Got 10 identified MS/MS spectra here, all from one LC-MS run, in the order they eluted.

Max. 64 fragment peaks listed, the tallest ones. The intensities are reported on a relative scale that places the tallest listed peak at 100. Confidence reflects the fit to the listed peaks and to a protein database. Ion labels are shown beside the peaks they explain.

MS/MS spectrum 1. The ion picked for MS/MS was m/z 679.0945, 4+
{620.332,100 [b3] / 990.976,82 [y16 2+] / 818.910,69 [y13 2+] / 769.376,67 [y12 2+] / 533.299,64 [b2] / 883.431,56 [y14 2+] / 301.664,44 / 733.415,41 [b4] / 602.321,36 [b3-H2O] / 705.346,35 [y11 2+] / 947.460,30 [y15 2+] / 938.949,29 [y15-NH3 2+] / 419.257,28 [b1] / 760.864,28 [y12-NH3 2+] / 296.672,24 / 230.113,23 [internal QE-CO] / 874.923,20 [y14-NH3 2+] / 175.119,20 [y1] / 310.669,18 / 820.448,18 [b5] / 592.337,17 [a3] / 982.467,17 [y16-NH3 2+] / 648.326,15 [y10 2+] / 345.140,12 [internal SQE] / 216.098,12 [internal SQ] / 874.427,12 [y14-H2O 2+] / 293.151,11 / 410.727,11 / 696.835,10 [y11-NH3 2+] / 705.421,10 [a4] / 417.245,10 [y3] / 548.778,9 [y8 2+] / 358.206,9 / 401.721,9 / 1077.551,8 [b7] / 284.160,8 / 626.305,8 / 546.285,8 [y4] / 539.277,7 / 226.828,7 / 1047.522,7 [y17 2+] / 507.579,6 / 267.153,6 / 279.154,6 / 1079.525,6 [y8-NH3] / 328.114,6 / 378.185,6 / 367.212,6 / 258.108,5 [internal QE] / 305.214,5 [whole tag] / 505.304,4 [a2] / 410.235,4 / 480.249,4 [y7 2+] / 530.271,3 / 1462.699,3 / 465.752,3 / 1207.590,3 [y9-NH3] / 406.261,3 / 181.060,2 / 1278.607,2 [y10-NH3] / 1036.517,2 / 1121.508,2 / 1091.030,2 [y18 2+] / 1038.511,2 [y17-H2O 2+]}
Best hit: [TMTpro]-NNSLSQEVQNAQHQREELER
Reliability: 0.99
PTMs: a TMTpro tag on the N-terminus | Cleavages seen: 15 of 19

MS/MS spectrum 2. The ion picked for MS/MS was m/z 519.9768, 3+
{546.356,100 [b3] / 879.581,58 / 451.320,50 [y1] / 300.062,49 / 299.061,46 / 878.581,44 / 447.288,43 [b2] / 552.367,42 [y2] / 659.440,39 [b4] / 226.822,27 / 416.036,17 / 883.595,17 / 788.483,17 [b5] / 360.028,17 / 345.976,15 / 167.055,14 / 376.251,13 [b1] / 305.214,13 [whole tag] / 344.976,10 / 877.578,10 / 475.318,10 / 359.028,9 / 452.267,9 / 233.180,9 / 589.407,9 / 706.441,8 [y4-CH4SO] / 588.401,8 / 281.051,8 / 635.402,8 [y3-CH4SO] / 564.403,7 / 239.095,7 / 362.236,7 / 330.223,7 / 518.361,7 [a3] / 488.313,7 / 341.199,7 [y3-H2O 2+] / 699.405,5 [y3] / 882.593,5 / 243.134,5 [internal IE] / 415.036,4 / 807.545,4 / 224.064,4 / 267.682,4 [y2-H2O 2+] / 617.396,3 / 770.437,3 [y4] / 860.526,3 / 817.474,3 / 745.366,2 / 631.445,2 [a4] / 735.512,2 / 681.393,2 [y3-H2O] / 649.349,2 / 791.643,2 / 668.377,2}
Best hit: [TMTpro]-AAVIEAM[Oxidation]TK[TMTpro]
Reliability: 0.99
PTMs: a TMTpro tag on the N-terminus, oxidation on M7 and a TMTpro tag on K9 | Cleavages seen: 8 of 8

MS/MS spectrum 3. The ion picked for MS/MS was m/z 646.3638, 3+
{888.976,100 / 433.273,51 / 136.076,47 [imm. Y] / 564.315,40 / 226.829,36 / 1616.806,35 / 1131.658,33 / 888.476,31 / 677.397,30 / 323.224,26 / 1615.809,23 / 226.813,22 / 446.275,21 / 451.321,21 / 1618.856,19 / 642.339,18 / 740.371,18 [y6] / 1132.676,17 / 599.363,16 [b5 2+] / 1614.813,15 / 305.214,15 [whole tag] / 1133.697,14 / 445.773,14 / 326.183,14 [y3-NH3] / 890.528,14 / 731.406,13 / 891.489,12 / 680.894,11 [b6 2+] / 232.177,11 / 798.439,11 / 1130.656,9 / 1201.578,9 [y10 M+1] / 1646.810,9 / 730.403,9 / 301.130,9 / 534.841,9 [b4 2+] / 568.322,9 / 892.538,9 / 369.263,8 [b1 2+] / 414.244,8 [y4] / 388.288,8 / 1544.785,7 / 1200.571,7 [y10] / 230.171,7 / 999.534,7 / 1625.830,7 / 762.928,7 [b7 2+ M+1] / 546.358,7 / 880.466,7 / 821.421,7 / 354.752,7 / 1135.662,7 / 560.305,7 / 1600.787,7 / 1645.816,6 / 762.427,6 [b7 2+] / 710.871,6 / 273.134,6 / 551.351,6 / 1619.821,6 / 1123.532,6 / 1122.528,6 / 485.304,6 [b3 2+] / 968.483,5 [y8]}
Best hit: [TMTpro]-K[TMTpro]MTVEYYAPAR
Reliability: 0.99
PTMs: a TMTpro tag on the N-terminus and a TMTpro tag on K1 | Cleavages seen: 6 of 10

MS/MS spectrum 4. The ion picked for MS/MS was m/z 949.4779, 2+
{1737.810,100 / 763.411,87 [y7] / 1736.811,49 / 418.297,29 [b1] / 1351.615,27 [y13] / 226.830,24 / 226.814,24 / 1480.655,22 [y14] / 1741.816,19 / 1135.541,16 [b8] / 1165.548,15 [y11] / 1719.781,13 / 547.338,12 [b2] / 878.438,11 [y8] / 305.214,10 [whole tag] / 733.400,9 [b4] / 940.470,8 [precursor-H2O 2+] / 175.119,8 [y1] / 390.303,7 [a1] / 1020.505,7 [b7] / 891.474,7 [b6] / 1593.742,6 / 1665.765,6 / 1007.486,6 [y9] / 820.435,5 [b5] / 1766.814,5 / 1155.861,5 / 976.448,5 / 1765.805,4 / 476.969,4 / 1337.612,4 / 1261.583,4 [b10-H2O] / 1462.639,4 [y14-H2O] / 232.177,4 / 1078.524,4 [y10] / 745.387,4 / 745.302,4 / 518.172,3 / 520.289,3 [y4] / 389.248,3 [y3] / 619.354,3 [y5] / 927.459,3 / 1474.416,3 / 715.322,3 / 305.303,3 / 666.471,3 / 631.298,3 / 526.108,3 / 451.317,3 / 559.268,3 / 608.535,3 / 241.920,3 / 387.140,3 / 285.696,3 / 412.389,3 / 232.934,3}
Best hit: [TMTpro]-LEGESAEDGSVMTLR
Reliability: 0.99
PTMs: a TMTpro tag on the N-terminus | Cleavages seen: 11 of 14

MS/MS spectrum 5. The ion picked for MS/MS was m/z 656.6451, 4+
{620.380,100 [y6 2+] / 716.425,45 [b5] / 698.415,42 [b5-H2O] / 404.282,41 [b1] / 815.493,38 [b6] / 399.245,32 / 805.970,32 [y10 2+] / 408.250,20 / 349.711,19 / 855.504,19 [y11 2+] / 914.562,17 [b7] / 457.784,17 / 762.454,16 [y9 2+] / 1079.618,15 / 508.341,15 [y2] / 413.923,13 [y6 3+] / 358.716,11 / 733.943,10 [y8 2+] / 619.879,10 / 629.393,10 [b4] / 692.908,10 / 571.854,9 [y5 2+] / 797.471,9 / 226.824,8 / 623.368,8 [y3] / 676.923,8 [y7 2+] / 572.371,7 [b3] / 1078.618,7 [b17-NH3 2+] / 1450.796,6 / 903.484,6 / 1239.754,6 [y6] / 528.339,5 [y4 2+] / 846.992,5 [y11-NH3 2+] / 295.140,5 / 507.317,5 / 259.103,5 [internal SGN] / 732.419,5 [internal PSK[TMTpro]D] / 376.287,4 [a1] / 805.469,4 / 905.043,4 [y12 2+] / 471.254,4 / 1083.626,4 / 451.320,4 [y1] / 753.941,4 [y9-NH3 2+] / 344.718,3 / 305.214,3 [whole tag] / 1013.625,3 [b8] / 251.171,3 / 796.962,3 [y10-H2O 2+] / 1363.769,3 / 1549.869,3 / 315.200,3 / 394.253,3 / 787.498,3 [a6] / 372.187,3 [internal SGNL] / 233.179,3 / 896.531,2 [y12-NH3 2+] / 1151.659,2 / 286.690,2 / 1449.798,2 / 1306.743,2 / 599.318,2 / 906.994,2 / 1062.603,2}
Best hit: [TMTpro]-VPAGSVVVSGNLPSK[TMTpro]DGK[TMTpro]
Reliability: 0.99
PTMs: a TMTpro tag on the N-terminus, a TMTpro tag on K15 and a TMTpro tag on K18 | Cleavages seen: 16 of 17

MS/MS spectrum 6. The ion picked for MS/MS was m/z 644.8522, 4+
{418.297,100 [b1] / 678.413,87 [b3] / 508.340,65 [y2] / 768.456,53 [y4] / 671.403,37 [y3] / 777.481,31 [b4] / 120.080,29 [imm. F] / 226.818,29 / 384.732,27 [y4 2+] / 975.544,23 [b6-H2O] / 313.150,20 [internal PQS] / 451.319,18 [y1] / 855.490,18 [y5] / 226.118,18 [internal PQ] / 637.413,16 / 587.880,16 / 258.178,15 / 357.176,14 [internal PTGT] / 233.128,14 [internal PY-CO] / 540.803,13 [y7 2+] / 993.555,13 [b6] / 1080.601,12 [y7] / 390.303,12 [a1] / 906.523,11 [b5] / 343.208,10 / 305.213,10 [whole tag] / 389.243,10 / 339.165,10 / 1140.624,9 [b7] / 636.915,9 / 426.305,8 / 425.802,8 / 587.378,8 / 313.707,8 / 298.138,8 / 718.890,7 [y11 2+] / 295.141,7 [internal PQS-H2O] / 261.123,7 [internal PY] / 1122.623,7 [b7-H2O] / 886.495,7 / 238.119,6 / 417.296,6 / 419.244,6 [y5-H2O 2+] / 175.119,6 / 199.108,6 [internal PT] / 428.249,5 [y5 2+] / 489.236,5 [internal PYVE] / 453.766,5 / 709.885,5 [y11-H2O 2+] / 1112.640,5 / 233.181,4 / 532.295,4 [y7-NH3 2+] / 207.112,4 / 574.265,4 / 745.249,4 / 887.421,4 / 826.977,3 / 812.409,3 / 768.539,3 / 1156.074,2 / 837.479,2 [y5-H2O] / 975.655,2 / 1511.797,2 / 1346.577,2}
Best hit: [TMTpro]-IPYVESFPTGTPQSPYGK[TMTpro]
Reliability: 0.99
PTMs: a TMTpro tag on the N-terminus and a TMTpro tag on K18 | Cleavages seen: 12 of 17

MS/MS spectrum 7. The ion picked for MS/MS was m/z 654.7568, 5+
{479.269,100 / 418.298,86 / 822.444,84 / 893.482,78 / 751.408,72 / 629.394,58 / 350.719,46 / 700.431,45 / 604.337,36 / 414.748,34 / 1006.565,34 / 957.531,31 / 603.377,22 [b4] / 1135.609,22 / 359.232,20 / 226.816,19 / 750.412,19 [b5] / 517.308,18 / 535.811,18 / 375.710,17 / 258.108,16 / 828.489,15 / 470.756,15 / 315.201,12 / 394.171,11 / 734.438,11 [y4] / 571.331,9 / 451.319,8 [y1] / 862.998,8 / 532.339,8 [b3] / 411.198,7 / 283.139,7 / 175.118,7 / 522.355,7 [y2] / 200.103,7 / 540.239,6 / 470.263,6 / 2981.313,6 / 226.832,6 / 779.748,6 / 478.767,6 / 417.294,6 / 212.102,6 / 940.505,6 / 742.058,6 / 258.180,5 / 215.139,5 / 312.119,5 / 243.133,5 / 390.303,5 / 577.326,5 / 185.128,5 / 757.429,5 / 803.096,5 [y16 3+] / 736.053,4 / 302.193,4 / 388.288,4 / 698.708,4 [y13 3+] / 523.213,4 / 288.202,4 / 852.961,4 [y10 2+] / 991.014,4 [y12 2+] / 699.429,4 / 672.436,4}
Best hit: [TMTpro]-GLGAM[Oxidation]IAIELFEDGDHNK[TMTpro]PDAK[TMTpro]
Reliability: 0.85
PTMs: a TMTpro tag on the N-terminus, oxidation on M5, a TMTpro tag on K18 and a TMTpro tag on K22 | Cleavages seen: 10 of 21
Further peaks fit a co-eluting peptide: [TMTpro]-LPNAQELAAFSTQLR [z=3] - y1 175.118, y2 288.202, y4 517.308, y5 604.337, b3 629.394, b4 700.431, y6 751.408, y7 822.444, b5 828.489, y8 893.482, b6 957.531, y9 1006.565, y10 1135.609

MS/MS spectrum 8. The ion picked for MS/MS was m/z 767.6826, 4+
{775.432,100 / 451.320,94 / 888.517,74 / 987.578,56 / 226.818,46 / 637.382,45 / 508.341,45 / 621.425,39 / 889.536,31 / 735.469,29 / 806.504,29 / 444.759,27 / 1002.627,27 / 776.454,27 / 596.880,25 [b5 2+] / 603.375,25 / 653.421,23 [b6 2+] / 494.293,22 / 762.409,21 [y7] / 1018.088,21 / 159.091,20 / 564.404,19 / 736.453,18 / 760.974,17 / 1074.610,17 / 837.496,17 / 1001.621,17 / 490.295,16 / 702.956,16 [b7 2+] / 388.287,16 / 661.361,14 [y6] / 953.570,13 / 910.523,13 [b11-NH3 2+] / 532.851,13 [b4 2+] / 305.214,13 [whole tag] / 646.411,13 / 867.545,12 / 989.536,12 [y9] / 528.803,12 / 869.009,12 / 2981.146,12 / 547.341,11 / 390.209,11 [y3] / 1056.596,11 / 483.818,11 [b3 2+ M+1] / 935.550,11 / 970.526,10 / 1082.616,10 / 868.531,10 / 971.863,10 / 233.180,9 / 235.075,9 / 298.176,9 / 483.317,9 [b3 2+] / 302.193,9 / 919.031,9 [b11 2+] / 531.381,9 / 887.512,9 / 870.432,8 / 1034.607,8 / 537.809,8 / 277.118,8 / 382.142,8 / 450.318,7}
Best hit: [TMTpro]-DK[TMTpro]IVQLVDTDTIENLTSALSQR
Reliability: 0.90
PTMs: a TMTpro tag on the N-terminus and a TMTpro tag on K2 | Cleavages seen: 10 of 21
Further peaks fit a co-eluting peptide: [TMTpro]-NAIGDIVSM[Oxidation]FEANGLK[TMTpro] [z=3] - y1 451.320, b2 490.295, y2 564.404, b3 603.375, y3 621.425, y4 735.469, y5 806.504, y6 935.550, b7 987.578, b8 1074.610, y7 1082.616

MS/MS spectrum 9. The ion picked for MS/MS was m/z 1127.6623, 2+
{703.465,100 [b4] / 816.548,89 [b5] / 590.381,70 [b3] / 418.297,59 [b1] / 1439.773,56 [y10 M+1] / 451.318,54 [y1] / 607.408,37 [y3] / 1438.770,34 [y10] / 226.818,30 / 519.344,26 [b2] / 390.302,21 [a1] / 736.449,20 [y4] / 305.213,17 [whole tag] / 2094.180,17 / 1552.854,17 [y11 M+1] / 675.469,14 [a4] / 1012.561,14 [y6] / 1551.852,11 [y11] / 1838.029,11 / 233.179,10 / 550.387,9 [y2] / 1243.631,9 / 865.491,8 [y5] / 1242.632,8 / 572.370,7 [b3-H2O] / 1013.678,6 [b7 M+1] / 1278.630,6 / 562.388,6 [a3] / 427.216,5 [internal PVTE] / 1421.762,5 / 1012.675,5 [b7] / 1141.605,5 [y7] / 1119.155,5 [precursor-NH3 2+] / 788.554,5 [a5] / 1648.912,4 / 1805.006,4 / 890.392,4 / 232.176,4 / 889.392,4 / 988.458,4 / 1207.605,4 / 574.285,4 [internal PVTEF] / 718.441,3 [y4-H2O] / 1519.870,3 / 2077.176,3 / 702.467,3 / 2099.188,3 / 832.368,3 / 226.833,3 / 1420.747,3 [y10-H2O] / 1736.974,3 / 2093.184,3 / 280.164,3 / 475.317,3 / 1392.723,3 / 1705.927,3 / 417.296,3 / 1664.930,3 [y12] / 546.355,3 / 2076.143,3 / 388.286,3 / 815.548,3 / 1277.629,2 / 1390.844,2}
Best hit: [TMTpro]-ITAILPVTEFEEGVK[TMTpro]
Reliability: 0.99
PTMs: a TMTpro tag on the N-terminus and a TMTpro tag on K15 | Cleavages seen: 13 of 14

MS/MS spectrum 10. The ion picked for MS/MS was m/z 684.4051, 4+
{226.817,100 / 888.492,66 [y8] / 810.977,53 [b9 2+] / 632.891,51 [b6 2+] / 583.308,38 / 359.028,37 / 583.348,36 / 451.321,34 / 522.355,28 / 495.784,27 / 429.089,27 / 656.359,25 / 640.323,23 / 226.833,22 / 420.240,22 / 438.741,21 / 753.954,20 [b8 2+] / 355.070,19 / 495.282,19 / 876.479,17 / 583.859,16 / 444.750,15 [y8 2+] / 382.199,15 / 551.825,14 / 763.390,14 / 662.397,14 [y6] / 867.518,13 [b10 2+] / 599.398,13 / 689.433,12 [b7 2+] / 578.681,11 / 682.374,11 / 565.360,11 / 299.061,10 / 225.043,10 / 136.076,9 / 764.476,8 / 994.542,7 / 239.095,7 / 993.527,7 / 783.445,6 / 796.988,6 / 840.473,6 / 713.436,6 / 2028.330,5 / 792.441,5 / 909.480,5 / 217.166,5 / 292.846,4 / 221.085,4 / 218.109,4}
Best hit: [TMTpro]-LEK[TMTpro]GEVLENLIPEAFAVVR
Reliability: 0.90
PTMs: a TMTpro tag on the N-terminus and a TMTpro tag on K3 | Cleavages seen: 7 of 18

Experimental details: Protease used: trypsin. Spectra from Orbitrap Fusion Lumos.